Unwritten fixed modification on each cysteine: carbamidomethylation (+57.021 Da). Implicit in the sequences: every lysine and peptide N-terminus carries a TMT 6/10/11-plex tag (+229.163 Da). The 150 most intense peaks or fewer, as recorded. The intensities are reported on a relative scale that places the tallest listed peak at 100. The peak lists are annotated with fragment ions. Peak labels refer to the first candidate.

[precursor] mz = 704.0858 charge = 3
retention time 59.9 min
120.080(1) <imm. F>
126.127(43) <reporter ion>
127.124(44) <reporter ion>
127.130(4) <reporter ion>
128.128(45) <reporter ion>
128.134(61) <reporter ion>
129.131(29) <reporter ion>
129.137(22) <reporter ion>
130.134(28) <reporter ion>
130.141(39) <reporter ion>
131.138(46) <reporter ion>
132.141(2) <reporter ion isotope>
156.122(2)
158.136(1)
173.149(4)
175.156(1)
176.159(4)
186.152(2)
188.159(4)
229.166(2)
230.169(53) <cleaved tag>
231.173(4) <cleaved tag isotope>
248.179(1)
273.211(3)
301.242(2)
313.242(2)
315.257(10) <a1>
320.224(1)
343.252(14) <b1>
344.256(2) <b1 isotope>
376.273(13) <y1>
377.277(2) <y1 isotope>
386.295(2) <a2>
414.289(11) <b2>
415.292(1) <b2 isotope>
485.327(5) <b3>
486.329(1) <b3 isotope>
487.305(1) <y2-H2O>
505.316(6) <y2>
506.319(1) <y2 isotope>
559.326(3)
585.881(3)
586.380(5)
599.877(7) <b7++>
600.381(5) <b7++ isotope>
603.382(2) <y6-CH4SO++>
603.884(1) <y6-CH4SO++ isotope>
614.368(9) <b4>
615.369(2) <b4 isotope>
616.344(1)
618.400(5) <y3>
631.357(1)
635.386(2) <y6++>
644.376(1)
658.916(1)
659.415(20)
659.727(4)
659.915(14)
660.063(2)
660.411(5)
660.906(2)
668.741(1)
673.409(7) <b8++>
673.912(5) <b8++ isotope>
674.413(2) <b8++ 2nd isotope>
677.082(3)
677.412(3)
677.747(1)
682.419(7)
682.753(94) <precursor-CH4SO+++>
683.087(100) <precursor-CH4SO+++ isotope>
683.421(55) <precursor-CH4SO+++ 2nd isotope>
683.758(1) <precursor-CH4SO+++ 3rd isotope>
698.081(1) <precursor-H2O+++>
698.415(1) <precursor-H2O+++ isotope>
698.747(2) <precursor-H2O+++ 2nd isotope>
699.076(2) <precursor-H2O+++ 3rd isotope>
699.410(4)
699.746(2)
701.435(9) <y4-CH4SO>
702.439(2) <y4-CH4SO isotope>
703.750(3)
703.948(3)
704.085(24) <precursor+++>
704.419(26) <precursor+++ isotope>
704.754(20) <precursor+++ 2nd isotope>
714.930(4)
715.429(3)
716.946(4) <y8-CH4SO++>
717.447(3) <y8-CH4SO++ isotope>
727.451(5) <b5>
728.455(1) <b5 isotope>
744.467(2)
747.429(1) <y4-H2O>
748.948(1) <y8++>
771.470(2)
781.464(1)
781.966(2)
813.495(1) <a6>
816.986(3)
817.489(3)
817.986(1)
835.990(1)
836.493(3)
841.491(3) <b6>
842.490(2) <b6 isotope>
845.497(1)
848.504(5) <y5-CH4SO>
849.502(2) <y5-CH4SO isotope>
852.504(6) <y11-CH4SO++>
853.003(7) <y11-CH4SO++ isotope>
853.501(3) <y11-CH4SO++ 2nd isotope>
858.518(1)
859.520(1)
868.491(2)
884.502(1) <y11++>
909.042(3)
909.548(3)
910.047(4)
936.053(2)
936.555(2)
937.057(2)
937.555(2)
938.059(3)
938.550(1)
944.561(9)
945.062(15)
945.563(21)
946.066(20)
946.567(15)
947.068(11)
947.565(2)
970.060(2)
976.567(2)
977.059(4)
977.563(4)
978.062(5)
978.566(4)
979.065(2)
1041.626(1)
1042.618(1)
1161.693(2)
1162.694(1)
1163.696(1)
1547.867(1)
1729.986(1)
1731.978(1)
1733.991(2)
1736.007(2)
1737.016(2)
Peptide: LAAELNKFM[Oxidation]LEK - 0.99
Modified residues: oxidation on M9
Molecular formula: C88[13C]12H167N18[15N]3O25S
Calculated monoisotopic mass: 2109.2476 Da
Protein match: Propionyl-CoA carboxylase alpha chain, mitochondrial (Pcca, Q91ZA3)
Location: 638-649
Protein's organism: Mus musculus
Measured neutral mass: 2109.236 Da

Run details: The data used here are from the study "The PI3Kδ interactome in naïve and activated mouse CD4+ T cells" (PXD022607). Origin (species): Mus musculus. Experimental condition: material: CD4+ T cell blasts; extract: streptavidin affinity purification; mixed: p110δ-AviTag vs control pull-down, unstimulated vs TCR-stimulated. Peptides were generated by digestion with trypsin. Instrument: Q Exactive Plus; fragmentation: HCD.